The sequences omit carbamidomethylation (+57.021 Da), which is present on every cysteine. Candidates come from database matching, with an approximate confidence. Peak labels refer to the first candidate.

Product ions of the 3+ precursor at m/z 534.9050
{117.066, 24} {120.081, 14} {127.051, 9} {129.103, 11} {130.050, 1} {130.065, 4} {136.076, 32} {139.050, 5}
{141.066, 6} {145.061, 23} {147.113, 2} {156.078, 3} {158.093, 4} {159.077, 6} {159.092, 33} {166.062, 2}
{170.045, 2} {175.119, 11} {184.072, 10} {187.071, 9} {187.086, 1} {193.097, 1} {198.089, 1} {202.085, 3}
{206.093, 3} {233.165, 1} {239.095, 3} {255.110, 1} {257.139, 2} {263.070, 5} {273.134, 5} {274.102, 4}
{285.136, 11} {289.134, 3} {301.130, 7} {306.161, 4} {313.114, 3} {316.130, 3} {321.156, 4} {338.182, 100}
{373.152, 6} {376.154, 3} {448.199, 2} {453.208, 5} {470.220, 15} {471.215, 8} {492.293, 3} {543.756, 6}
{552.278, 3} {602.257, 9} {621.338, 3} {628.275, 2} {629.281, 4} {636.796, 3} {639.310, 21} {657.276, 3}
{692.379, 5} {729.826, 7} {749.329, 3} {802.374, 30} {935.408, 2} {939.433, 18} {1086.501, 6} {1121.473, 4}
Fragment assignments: 175.119 y1; 338.182 y2; 453.208 y3; 552.278 y4; 639.310 y5; 802.374 y6; 939.433 y7; 470.220 y7^2; 1086.501 y8; 543.756 y8^2; 636.796 y9^2; 729.826 y11^2; 145.061 b2; 202.085 b3; 158.093 y1-NH3; 321.156 y2-NH3; 628.275 y9-NH3^2; 127.051 b2-H2O; 184.072 b3-H2O; 313.114 b4-H2O; 117.066 a2; 159.077 int. GE-CO; 187.071 int. GE; 257.139 int. FH-CO; 273.134 int. HY-CO; 274.102 int. SGE; 285.136 int. FH; 301.130 int. HY; 316.130 int. EW; 373.152 int. GEW; 448.199 int. FHY; 471.215 int. WFH; 120.081 immonium F; 136.076 immonium Y; 159.092 immonium W
Proposed peptide: GSGEWFHYSVDYR
Reliability: near certain, 99%
Elemental formula: C74H95N19O22
Calculated monoisotopic mass: 1601.6899 Da
Mass error: +2.0 ppm
Cleavages seen: 11 of 12
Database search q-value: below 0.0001
Species: Paracoccus denitrificans
Neutral mass: 1601.693 Da

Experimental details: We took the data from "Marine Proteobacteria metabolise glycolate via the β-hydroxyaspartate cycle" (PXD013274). The sample is from Paracoccus denitrificans PD1222. Recorded for this sample: strain: PD1222; material: cells; time: mid-exponential phase; extract: SDS lysate, tryptic peptides (SP3). Cleaved with trypsin. The measurements were made on Q Exactive.